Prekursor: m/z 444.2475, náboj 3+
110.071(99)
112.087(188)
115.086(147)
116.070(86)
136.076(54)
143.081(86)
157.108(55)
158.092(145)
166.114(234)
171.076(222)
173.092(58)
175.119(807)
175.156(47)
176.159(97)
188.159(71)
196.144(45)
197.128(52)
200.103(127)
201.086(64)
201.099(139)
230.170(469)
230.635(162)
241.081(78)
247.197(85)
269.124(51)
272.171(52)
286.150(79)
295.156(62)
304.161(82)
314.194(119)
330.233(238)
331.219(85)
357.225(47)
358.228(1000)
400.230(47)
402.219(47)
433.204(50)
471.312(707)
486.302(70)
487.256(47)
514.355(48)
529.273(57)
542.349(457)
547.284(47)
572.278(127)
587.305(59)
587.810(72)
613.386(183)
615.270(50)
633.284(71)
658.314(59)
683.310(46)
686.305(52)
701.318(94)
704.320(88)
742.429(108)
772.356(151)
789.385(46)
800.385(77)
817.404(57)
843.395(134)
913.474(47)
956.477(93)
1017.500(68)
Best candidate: (+229.16)-QLAAEEERR (prob. 99%)
Modified residues: a TMT 6/10/11-plex tag on the N-terminus | Formula: C52[13C]4H96N17[15N]O19 | Monoisotopic mass: 1329.7204 Da | Precursor mass error: +0.2 ppm | Backbone bonds with an ion: 8 of 8 | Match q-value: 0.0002 | Protein match: Plectin (PLEC, Q15149) | Neutral mass: 1329.721 Da | Order taken from the database: none
Identified fragments:
ion	m/z
Imm-R-NH3	112.087
int. AA-CO	115.086
int. AA	143.081
y1-H2O	157.108
y1-NH3	158.092
y2++	166.114
int. AE-CO	173.092
y1	175.119
int. AE	201.086
tag ion	230.170
y3++	230.635
y4-H2O++	286.150
y4++	295.156
y2-NH3	314.194
a1	330.233
y2	331.219
b1	358.228
b2	471.312
y8++	487.256
a3	514.355
b3	542.349
y4-NH3	572.278
b4	613.386
y5-NH3	701.318
b5	742.429
y6-NH3	772.356
y6	789.385
y7-NH3	843.395
y8-NH3	956.477

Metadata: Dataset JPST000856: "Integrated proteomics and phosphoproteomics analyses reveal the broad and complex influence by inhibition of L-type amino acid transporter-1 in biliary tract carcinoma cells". The sample derives from Homo sapiens. Recorded for this sample: strain: KKU-213; material: biliary tract cancer cells; extract: whole proteome. Protease: trypsin. MS/MS acquired on Q Exactive.